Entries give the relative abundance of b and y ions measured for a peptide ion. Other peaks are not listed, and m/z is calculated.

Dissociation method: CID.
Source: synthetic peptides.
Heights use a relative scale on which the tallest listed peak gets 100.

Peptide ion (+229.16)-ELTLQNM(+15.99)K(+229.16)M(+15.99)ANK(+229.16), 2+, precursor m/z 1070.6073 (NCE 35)
573.3445; I=50 <b3>
686.4286; I=50 <b4>
814.4872; I=100 <b5>
891.5045; I=100 <y11++>
928.5301; I=50 <b6>
1326.7274; I=50 <y7>

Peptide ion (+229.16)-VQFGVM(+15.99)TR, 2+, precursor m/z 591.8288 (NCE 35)
175.1190; I=10 <y1>
276.1666; I=12 <y2>
329.2386; I=75 <b1>
423.2020; I=5 <y3>
457.2972; I=57 <b2>
522.2704; I=3 <y4>
579.2919; I=22 <y5>
604.3656; I=18 <b3>
661.3871; I=22 <b4>
726.3604; I=35 <y6>
760.4555; I=93 <b5>
854.4189; I=100 <y7>
907.4909; I=32 <b6>
1008.5386; I=20 <b7>

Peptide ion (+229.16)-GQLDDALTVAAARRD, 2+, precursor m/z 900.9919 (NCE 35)
415.2502; I=3 <b2>
528.3343; I=3 <b3>
643.3613; I=57 <b4>
756.4226; I=11 <b13++>
757.8997; I=5 <y14++>
758.3882; I=65 <b5>
829.4253; I=5 <b6>
834.4731; I=100 <b14++>
859.4744; I=5 <y8>
1043.5570; I=41 <b8>
1142.6255; I=5 <b9>
1158.6226; I=22 <y11>
1511.8379; I=5 <b13>

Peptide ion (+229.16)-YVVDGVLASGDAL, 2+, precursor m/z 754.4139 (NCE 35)
375.1874; I=4 <y4>
393.2336; I=4 <b1>
462.2195; I=28 <y5>
492.3019; I=9 <b2>
533.2566; I=21 <y6>
591.3704; I=23 <b3>
646.3406; I=34 <y7>
706.3973; I=9 <b4>
763.4188; I=4 <b5>
802.4305; I=2 <y9>
862.4872; I=100 <b6>
917.4575; I=13 <y10>
975.5712; I=70 <b7>
1016.5259; I=6 <y11>
1046.6084; I=81 <b8>
1115.5942; I=6 <y12>
1133.6404; I=17 <b9>
1190.6619; I=4 <b10>
1305.6888; I=6 <b11>

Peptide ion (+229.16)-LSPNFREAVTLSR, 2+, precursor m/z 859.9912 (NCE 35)
262.1510; I=3 <y2>
343.2543; I=33 <b1>
375.2350; I=3 <y3>
430.2863; I=36 <b2>
472.7794; I=6 <b6++>
476.2827; I=12 <y4>
537.3007; I=9 <b7++>
539.8038; I=6 <y9++>
572.8193; I=9 <b8++>
575.3511; I=6 <y5>
622.3535; I=12 <b9++>
641.3820; I=21 <b4>
645.3517; I=33 <y11++>
646.3882; I=61 <y6>
672.8773; I=30 <b10++>
688.8677; I=42 <y12++>
729.4193; I=42 <b11++>
772.9354; I=100 <b12++>
775.4308; I=24 <y7>
788.4504; I=18 <b5>
931.5320; I=3 <y8>
944.5515; I=15 <b6>
1073.5941; I=36 <b7>
1078.6003; I=12 <y9>
1144.6312; I=9 <b8>
1243.6996; I=15 <b9>
1289.6960; I=12 <y11>
1344.7473; I=12 <b10>
1376.7281; I=9 <y12>
1457.8314; I=9 <b11>
1544.8634; I=39 <b12>

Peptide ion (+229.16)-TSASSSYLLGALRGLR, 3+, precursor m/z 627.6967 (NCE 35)
251.1664; I=3 <y4++>
288.2030; I=3 <y2>
307.7085; I=2 <y5++>
331.2179; I=8 <b1>
343.2270; I=6 <y6++>
345.2245; I=14 <y3>
371.7378; I=5 <y7++>
418.2499; I=6 <b2>
428.2798; I=10 <y8++>
484.8218; I=16 <y9++>
489.2870; I=22 <b3>
501.3256; I=5 <y4>
566.3535; I=25 <y10++>
576.3190; I=14 <b4>
609.8695; I=29 <y11++>
614.4097; I=25 <y5>
653.3855; I=6 <y12++>
663.3511; I=8 <b5>
685.4468; I=8 <y6>
696.9016; I=14 <y13++>
732.4201; I=51 <y14++>
742.4683; I=16 <y7>
750.3831; I=30 <b6>
768.9328; I=27 <b13++>
775.9361; I=40 <y15++>
797.4435; I=32 <b14++>
853.9855; I=100 <b15++>
855.5523; I=59 <y8>
913.4465; I=40 <b7>
968.6364; I=2 <y9>
1026.5305; I=21 <b8>
1139.6146; I=2 <b9>

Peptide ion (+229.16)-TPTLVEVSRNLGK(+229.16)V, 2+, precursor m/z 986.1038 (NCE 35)
331.2179; I=17 <b1>
428.2707; I=6 <b2>
475.3441; I=11 <y2>
501.8165; I=3 <y7++>
529.3184; I=14 <b3>
532.3656; I=11 <y3>
551.3507; I=5 <y8++>
606.8611; I=3 <b9++>
615.8720; I=6 <y9++>
642.4024; I=26 <b4>
645.4497; I=12 <y4>
663.8826; I=8 <b10++>
665.4062; I=5 <y10++>
720.4246; I=5 <b11++>
721.9482; I=8 <y11++>
741.4708; I=26 <b5>
748.9354; I=3 <b12++>
759.4926; I=18 <y5>
772.4721; I=11 <y12++>
820.9985; I=100 <y13++>
870.5134; I=33 <b6>
915.5937; I=18 <y6>
927.5643; I=52 <b13++>
969.5818; I=36 <b7>
1002.6257; I=14 <y7>
1056.6139; I=3 <b8>
1101.6942; I=29 <y8>
1212.7150; I=14 <b9>
1230.7367; I=35 <y9>
1326.7579; I=6 <b10>
1329.8052; I=18 <y10>
1439.8419; I=8 <b11>
1442.8893; I=6 <y11>
1496.8634; I=3 <b12>
1543.9369; I=5 <y12>
1640.9896; I=74 <y13>

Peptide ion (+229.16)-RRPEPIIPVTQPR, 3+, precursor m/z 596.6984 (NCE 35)
175.1190; I=2 <y1>
251.1426; I=7 <y4++>
272.1717; I=10 <y2>
320.2162; I=6 <b3++>
349.2032; I=6 <y6++>
384.7375; I=100 <b4++>
386.2713; I=5 <b1>
400.2303; I=1 <y3>
405.7452; I=2 <y7++>
433.2639; I=3 <b5++>
489.8059; I=12 <b6++>
501.2780; I=8 <y4>
510.8137; I=4 <y9++>
542.3724; I=5 <b2>
546.3480; I=28 <b7++>
575.3350; I=24 <y10++>
600.3464; I=1 <y5>
623.8613; I=2 <y11++>
644.4086; I=7 <b9++>
694.9324; I=4 <b10++>
697.3992; I=45 <y6>
701.9119; I=7 <y12++>
768.4678; I=2 <b4>
807.4881; I=18 <b12++>
810.4832; I=8 <y7>
923.5673; I=1 <y8>
1020.6201; I=56 <y9>
1091.6887; I=1 <b7>
1246.7155; I=4 <y11>

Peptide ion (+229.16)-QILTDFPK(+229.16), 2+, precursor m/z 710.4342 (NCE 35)
358.2288; I=24 <b1>
376.2757; I=26 <y1>
471.3128; I=22 <b2>
473.3285; I=32 <y2>
584.3969; I=20 <b3>
620.3969; I=82 <y3>
685.4446; I=9 <b4>
735.4238; I=8 <y4>
800.4716; I=100 <b5>
836.4716; I=17 <y5>
947.5400; I=18 <b6>
949.5556; I=22 <y6>
1044.5928; I=1 <b7>
1062.6396; I=15 <y7>

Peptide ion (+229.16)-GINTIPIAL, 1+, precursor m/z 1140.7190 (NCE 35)
400.2757; I=4 <b2>
514.3187; I=14 <b3>
615.3663; I=42 <b4>
728.4504; I=100 <b5>
825.5032; I=2 <b6>
938.5872; I=8 <b7>
1009.6243; I=8 <b8>

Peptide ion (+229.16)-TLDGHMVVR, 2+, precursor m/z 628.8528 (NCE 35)
274.1874; I=1 <y2>
331.2179; I=8 <b1>
373.2558; I=2 <y3>
377.2083; I=25 <b5++>
442.7285; I=29 <b6++>
444.3019; I=6 <b2>
463.7475; I=3 <y8++>
492.2627; I=21 <b7++>
504.2963; I=3 <y4>
541.7969; I=10 <b8++>
559.3289; I=91 <b3>
616.3503; I=8 <b4>
641.3552; I=3 <y5>
698.3766; I=100 <y6>
753.4092; I=9 <b5>
813.4036; I=11 <y7>
884.4498; I=7 <b6>
926.4877; I=10 <y8>
983.5182; I=8 <b7>
1082.5865; I=19 <b8>

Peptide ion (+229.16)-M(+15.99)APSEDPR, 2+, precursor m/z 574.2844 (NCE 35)
175.1190; I=3 <y1>
272.1717; I=72 <y2>
761.3701; I=1 <b5>
876.3970; I=100 <b6>

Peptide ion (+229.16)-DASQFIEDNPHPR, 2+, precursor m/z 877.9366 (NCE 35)
272.1717; I=4 <y2>
345.1971; I=8 <b1>
409.2306; I=4 <y3>
416.2343; I=5 <b2>
489.2436; I=2 <y8++>
503.2663; I=6 <b3>
506.2834; I=13 <y4>
620.3263; I=100 <y5>
631.3249; I=10 <b4>
705.8417; I=1 <y12++>
735.3533; I=12 <y6>
742.3544; I=5 <b11++>
778.3933; I=17 <b5>
790.8807; I=1 <b12++>
864.3959; I=8 <y7>
891.4774; I=11 <b6>
977.4799; I=8 <y8>
1020.5200; I=13 <b7>
1124.5483; I=9 <y9>
1135.5469; I=98 <b8>
1249.5898; I=13 <b9>
1252.6069; I=3 <y10>
1339.6389; I=8 <y11>
1410.6760; I=10 <y12>
1483.7015; I=6 <b11>
1580.7543; I=2 <b12>

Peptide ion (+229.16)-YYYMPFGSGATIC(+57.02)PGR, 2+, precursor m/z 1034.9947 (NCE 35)
329.1932; I=2 <y3>
393.2336; I=14 <b1>
459.7267; I=1 <y9++>
489.2238; I=5 <y4>
556.2969; I=27 <b2>
561.7717; I=4 <y11++>
602.3079; I=2 <y5>
675.8183; I=1 <y13++>
703.3556; I=4 <y6>
719.3602; I=52 <b3>
774.3927; I=3 <y7>
831.4141; I=6 <y8>
850.4007; I=48 <b4>
918.4462; I=5 <y9>
947.4534; I=2 <b5>
975.4677; I=12 <y10>
1094.5219; I=6 <b6>
1122.5360; I=6 <y11>
1151.5433; I=3 <b7>
1219.5889; I=100 <y12>
1238.5753; I=3 <b8>
1295.5968; I=2 <b9>
1350.6293; I=25 <y13>
1366.6339; I=3 <b10>
1467.6816; I=4 <b11>
1513.6926; I=17 <y14>
1580.7656; I=3 <b12>
1676.7560; I=15 <y15>
1740.7963; I=4 <b13>
1894.8706; I=2 <b15>